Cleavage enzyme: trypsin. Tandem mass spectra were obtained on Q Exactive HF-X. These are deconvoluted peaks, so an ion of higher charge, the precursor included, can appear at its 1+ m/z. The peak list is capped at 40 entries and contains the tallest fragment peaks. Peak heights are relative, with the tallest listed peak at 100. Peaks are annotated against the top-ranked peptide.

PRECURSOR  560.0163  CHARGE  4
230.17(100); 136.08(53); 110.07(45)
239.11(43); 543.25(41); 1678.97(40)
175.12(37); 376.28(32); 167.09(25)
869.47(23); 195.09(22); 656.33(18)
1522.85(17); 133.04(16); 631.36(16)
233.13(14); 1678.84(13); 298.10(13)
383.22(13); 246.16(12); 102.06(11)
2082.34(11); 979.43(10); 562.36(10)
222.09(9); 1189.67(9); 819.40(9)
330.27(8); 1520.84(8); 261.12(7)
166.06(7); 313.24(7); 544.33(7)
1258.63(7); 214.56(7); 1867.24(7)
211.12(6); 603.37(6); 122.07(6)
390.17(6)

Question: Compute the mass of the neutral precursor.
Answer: (m/z − 1.00728) × 4 = 2236.036 Da.

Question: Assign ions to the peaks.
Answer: y1 (175.12), y2 (246.16), y3 (383.22), y4 (543.25), y5 (656.33), y6 (819.40), y7 (979.43), b2 (239.11), b6 (869.47), b9 (1258.63), a2 (211.12), PY-28 internal (233.13), PY internal (261.12), C[Carbamidomethyl]H internal (298.10), PYE internal (390.17), GEK[TMT6plex] internal (544.33), SGEK[TMT6plex] internal (631.36), imm E (102.06), imm H (110.07), imm C(cam) (133.04), imm Y (136.08), cleaved tag (230.17)

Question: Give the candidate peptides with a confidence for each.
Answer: THSGEK[TMT6plex]PYEC[Carbamidomethyl]YIC[Carbamidomethyl]HAR
Probability: 0.99

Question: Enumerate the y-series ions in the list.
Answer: y1, y2, y3, y4, y5, y6 and y7.

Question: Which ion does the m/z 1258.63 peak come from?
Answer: The peak at m/z 1258.63 is the ion b9, which here means the first 9 residues (THSGEKPYE), charge 1+.

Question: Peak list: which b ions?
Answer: b2, b6 and b9.